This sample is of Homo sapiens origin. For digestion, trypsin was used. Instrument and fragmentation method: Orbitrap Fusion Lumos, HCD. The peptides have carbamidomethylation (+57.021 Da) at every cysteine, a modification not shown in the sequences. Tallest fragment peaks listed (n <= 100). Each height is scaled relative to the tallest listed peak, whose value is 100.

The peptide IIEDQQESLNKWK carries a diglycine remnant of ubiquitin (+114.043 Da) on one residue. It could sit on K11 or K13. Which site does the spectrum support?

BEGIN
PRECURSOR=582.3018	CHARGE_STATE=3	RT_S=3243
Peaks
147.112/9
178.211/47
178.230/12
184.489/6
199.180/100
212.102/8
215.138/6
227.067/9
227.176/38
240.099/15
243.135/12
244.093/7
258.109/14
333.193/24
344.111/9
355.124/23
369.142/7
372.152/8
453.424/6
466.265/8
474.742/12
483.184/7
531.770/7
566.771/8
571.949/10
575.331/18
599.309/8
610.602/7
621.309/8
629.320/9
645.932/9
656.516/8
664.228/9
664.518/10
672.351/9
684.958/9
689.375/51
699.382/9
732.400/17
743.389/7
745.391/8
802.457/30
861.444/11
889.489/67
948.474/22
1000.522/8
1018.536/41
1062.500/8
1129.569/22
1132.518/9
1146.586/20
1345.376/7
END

Localization to K11 is in line with y1 at 147.112 and y2 at 333.193; localization to K13 is not. K11 is the site: IIEDQQESLNK[+114.0429]WK.

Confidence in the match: almost certain
Fragment ions:
y1	147.112
a2	199.180
IE-CO internal	215.138
b2	227.176
QE-H2O internal	240.099
IE internal	243.135
DQ internal	244.093
QE internal	258.109
y2	333.193
DQQ internal	372.152
y3	575.331
b5	599.309
y9-NH3^2+	629.320
y4-NH3	672.351
y4	689.375
y5	802.457
y6	889.489
y7-H2O	1000.522
y7	1018.536
y8-NH3	1129.569
y8	1146.586